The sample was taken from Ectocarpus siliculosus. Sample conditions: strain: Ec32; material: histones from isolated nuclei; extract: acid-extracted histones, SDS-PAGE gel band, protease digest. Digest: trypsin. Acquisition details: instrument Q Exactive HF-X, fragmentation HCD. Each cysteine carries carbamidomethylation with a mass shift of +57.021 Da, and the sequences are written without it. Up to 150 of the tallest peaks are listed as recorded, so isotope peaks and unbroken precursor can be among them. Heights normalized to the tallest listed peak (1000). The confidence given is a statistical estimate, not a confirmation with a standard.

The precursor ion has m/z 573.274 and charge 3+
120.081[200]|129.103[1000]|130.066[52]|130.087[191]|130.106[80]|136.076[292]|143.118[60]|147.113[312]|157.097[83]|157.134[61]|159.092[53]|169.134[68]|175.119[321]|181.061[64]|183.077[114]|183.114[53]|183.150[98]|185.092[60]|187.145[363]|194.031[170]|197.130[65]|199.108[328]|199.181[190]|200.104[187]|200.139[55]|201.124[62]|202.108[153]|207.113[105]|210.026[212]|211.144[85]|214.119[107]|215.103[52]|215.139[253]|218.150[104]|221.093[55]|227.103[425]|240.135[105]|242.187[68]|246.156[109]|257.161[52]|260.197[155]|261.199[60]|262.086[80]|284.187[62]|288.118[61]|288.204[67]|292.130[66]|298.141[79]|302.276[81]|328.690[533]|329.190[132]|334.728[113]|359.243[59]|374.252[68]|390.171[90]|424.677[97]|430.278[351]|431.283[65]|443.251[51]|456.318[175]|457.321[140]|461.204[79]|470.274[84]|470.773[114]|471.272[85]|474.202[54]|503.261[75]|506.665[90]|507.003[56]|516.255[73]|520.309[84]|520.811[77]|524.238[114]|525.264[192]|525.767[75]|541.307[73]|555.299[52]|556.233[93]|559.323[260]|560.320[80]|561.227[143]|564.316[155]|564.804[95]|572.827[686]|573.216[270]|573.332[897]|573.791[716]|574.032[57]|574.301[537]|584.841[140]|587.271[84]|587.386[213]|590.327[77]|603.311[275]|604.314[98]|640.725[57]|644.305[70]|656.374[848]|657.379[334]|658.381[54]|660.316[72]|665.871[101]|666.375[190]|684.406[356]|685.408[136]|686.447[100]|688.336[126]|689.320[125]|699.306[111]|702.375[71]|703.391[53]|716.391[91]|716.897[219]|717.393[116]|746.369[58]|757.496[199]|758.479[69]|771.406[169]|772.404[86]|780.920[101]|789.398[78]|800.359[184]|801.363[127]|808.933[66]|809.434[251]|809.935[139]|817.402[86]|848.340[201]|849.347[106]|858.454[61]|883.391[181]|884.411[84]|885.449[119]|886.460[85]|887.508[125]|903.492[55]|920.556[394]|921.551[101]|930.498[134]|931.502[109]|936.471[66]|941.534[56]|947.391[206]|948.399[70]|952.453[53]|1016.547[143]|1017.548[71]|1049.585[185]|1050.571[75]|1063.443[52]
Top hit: NM(+15.99)KLDDDVDPEAIAR
Chance of being right: 0.99
Runners-up: none found
Molecular formula: C70H116N20O28S
Cleavages seen: 10 of 14
Protein: Uncharacterized protein (Esi_0010_0010, D8LBW0)
Protein positions: 407-421
Order taken from the database: N1-M2, K3-L4
Ions assigned: 175.119 (y1+) | 246.156 (y2+) | 262.086 (b2+) | 328.690 (y6++) | 329.190 (y6++ 13C) | 359.243 (y3+) | 424.677 (b7++) | 430.278 (y4+) | 431.283 (y4+ 13C) | 503.261 (b4+) | 541.307 (y5-H2O+) | 559.323 (y5+) | 656.374 (y6+) | 657.379 (y6+ 13C) | 658.381 (y6+ 13C2) | 771.406 (y7+) | 772.404 (y7+ 13C) | 848.340 (b7+) | 849.347 (b7+ 13C)